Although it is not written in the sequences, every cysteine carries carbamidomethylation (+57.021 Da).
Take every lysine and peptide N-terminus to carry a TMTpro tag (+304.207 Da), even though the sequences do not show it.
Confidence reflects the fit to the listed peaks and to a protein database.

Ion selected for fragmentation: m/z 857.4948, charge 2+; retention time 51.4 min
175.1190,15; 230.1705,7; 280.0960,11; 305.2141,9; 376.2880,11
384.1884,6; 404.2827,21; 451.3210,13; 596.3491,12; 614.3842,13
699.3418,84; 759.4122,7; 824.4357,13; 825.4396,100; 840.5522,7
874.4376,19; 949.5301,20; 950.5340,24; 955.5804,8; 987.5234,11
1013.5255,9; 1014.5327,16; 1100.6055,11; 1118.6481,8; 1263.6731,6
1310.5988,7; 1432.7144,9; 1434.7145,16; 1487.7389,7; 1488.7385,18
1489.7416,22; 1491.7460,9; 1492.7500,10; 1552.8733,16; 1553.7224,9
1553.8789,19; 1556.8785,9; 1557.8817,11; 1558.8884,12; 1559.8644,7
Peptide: PGHYDILYK
Estimated probability: 0.99
Molecular formula: C69[13C]14H126N14[15N]4O20
Error: +0.2 ppm
Bond coverage: 6 of 8
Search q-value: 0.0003
Species: Mus musculus
Neutral mass: 1712.975 Da
Explained peaks:
175.1190,15 unassigned; 230.1705,7 unassigned; 280.0960,11 unassigned; 305.2141,9 intact tag; 376.2880,11 unassigned
384.1884,6 unassigned; 404.2827,21 unassigned; 451.3210,13 y1; 596.3491,12 b3; 614.3842,13 y2
699.3418,84 unassigned; 759.4122,7 b4; 824.4357,13 unassigned; 825.4396,100 unassigned; 840.5522,7 y4
874.4376,19 b5; 949.5301,20 unassigned; 950.5340,24 unassigned; 955.5804,8 y5; 987.5234,11 b6
1013.5255,9 unassigned; 1014.5327,16 unassigned; 1100.6055,11 b7; 1118.6481,8 y6; 1263.6731,6 b8
1310.5988,7 unassigned; 1432.7144,9 unassigned; 1434.7145,16 unassigned; 1487.7389,7 unassigned; 1488.7385,18 unassigned
1489.7416,22 unassigned; 1491.7460,9 unassigned; 1492.7500,10 unassigned; 1552.8733,16 unassigned; 1553.7224,9 unassigned
1553.8789,19 unassigned; 1556.8785,9 unassigned; 1557.8817,11 unassigned; 1558.8884,12 unassigned; 1559.8644,7 unassigned

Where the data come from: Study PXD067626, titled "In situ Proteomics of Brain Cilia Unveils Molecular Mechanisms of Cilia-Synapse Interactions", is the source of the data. The sample was sourced from Mus musculus. Proteolysis was carried out with trypsin. Spectra were acquired by HCD fragmentation.